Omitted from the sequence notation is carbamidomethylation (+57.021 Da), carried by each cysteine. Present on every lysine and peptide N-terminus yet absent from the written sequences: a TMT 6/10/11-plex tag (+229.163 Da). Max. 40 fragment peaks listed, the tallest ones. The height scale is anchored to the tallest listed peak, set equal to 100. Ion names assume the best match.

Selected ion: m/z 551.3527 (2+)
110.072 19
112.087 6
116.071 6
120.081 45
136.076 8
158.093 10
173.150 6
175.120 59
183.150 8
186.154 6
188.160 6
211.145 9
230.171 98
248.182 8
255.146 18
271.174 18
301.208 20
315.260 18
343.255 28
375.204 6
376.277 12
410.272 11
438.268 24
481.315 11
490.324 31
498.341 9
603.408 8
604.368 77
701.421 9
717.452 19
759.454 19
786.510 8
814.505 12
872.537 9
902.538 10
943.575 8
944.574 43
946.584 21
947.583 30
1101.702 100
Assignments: y1 = 175.120, y4 = 498.341, y6 = 759.454, b1 = 343.255, b2 = 490.324, b3 = 604.368, b4 = 701.421, b5 = 814.505, y1-17 = 158.093, y2-17 = 271.174, y4-17 = 481.315, a1 = 315.260, a5 = 786.510, p = 1101.702, immonium R-17 = 112.087, immonium F = 120.081, cleaved tag = 230.171
Best candidate: LFNPLIR 0.98
Modified residues: only the fixed ones | Molecular formula: C50[13C]4H89N12[15N]O11 | Calculated mass: 1100.6909 Da | Precursor error: -0.1 ppm | Explained intensity: 64% | Cleavages seen: 6 of 6 | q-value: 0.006 | Organism: Homo sapiens | Neutral mass: 1100.691 Da

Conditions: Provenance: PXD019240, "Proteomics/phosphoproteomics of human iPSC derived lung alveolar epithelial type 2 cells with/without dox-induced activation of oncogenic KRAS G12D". Sample organism: Homo sapiens. Recorded for this sample: strain: iPSC line with NKX2-1 GFP and SFTPC tdTomato reporters; material: iPSC-derived alveolar epithelial type 2 cells; genotype: doxycycline-inducible KRAS G12D in AAVS1; extract: whole proteome; tmt mix: doxycycline vs vehicle. The proteins were cleaved with trypsin. Data acquired on Q Exactive HF-X. Charge deconvolution was applied to those fragments whose charge was readable.